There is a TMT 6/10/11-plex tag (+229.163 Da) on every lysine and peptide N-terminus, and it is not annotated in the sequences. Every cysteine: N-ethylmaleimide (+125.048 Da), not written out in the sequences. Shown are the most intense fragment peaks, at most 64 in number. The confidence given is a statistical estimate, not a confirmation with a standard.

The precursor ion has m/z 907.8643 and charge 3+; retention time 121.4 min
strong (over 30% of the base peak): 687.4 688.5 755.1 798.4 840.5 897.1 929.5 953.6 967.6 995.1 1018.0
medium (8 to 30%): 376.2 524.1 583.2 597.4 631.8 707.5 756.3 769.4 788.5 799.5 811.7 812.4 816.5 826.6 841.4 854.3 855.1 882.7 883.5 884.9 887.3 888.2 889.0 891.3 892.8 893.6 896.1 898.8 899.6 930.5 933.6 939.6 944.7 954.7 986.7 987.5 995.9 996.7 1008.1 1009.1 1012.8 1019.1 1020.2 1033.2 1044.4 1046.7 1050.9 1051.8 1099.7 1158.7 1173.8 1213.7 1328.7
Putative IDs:
- GIAVHPELFSIDNGLLT[Formyl]PTLK, probability 90%
Molecular formula: C120[13C]8H207N27[15N]2O35
Calculated mass: 2720.5518 Da
Precursor error: +7.1 ppm
Source protein: Long-chain-fatty-acid--CoA ligase 1 (Acsl1, P41216)
Species: Mus musculus
Neutral mass: 2720.571 Da
Peak identities:
* 376.2 = y1
* 687.4 = y4
* 816.5 = y5
* 929.5 = y6
* 1099.7 = y8
* 1213.7 = y9
* 1328.7 = y10
* 1008.1 = y16 2+
* 707.5 = b5
* 933.6 = b7
* 1046.7 = b8
* 524.1 = b8 2+
* 597.4 = b9 2+
* 755.1 = b12 2+
* 840.5 = b14 2+
* 897.1 = b15 2+
* 953.6 = b16 2+
* 1018.0 = b17 2+
* 1173.8 = b20 2+
* 944.7 = b16-H2O 2+
* 812.4 = b13 2+ or y20 3+
* 930.5 = y6 M+1

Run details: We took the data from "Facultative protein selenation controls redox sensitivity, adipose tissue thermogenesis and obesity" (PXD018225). Origin (species): Mus musculus. Proteins were proteolysed with trypsin. Spectra from LTQ Orbitrap Velos, fragmentation method CID. The fragment scans are low resolution (about ±0.5 m/z).